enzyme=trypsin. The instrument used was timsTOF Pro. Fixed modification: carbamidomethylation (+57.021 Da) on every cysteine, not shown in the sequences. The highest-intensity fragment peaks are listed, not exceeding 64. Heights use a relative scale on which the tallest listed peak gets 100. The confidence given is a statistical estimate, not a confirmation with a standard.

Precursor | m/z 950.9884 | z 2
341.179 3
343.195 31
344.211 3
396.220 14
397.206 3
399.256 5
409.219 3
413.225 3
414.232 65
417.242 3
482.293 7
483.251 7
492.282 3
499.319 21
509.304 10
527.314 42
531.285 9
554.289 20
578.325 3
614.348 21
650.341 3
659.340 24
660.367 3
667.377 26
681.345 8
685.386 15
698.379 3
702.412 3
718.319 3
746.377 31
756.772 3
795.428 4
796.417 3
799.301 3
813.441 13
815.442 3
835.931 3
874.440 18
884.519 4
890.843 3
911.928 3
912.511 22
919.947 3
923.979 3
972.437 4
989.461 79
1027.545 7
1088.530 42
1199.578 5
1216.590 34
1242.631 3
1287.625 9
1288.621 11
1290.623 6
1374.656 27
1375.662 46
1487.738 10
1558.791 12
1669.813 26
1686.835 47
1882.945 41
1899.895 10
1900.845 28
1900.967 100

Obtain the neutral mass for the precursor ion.
The value is 1899.962 Da, the product of (m/z − 1.00728) and 2.

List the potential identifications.
TLQAISAQVDQSQNELR
Probability correct: 99%

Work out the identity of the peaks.
417.242 = y3+; 531.285 = y4+; 659.340 = y5+; 746.377 = y6+; 874.440 = y7+; 989.461 = y8+; 1088.530 = y9+; 1216.590 = y10+; 1287.625 = y11+; 1374.656 = y12+; 1487.738 = y13+; 1558.791 = y14+; 1686.835 = y15+; 343.195 = b3+; 414.232 = b4+; 527.314 = b5+; 614.348 = b6+; 685.386 = b7+; 813.441 = b8+; 912.511 = b9+; 1027.545 = b10+; 1242.631 = b12+; 972.437 = y8-NH3+; 1199.578 = y10-NH3+; 1669.813 = y15-NH3+; 396.220 = b4-H2O+; 397.206 = b4-NH3+; 509.304 = b5-H2O+; 667.377 = b7-H2O+; 795.428 = b8-H2O+; 796.417 = b8-NH3+; 499.319 = a5+; 884.519 = a9+; 1900.967 = precursor+; 1288.621 = y11+ M+1